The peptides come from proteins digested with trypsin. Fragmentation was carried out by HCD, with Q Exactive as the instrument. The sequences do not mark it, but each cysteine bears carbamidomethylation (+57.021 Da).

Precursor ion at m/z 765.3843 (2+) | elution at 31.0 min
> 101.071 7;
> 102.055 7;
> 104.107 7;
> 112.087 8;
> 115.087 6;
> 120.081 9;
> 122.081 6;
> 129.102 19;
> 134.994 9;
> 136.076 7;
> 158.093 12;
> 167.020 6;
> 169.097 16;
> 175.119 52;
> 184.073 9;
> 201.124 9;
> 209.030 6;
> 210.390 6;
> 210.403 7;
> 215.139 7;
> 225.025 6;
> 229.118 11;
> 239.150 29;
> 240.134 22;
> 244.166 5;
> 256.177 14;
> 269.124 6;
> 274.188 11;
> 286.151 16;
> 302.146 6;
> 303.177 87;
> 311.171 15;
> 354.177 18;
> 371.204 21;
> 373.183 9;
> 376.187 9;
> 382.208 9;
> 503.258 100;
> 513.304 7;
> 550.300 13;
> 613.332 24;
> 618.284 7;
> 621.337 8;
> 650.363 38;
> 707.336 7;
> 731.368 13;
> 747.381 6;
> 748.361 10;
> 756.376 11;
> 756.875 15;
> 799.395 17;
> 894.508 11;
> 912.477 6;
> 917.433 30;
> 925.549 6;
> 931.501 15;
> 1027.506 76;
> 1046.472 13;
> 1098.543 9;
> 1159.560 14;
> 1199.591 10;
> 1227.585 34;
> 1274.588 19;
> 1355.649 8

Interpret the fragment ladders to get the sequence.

For the precursor at m/z 765.3843 in charge state 2+, the neutral mass is 1528.754 Da.

y ladder (C-terminus first), start = water + proton (19.018):
y1 175.119: +156.101 = R
y2 303.177: +128.058 = Q
y4 503.258: +200.081 = a gap that could be A + E
y5 618.284: +115.026 = D
y6 731.368: +113.084 = L/I
y 917.433: +186.065 = a gap that could be W, or A + D, or E + G
y 1046.472: +129.039 = E
y 1159.560: +113.088 = L/I
y 1274.588: +115.028 = D
Remainder from the last y ion to MH+: 255.17 = a gap that could be R + V

Series: b; read from: N-terminus; start: a proton (1.007):
b2 256.177: +255.170 = a gap that could be R + V
b3 371.204: +115.027 = D
b5 613.332: +242.128 = a gap that could be E + L/I, or K + N
b 799.395: +186.063 = a gap that could be W, or A + D, or E + G
b 912.477: +113.082 = L/I
b 1027.506: +115.029 = D
b 1098.543: +71.037 = A
b 1227.585: +129.042 = E
b 1355.649: +128.064 = Q
What is left from the last b ion to MH+ less water: 156.10 = R

Putting the steps together: [255.170 Da]DLE[186.063 Da]LDAEQR. This is not a full sequence. Any L could be I.

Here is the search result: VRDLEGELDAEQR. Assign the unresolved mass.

VR accounts for the 255.170 gap (calc. 255.170).
GE accounts for the 186.063 gap (calc. 186.064).
Calculated mass 1528.748 Da; observed 1528.754 Da.

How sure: confident, 99%
Identified fragments: 503.258 y4, 303.177 y2, 1027.506 b9, 175.119 y1, 1227.585 b11, 917.433 y8, 239.150 b2-NH3, 613.332 b5, 371.204 b3, 1274.588 y11, 354.177 b3-NH3, 799.395 b7, 286.151 y2-NH3, 756.875 p-NH3(2+), 1159.560 y10, 256.177 b2, 731.368 y6, 1046.472 y9, 158.093 y1-NH3, 756.376 p-H2O(2+), 229.118 int. DL, 1199.591 a11, 201.124 int. DL-CO, 1098.543 b10, 112.087 immonium R-NH3, 1355.649 b12, 618.284 y5, 102.055 immonium E, 101.071 immonium Q, 707.336 y12-NH3(2+), 912.477 b8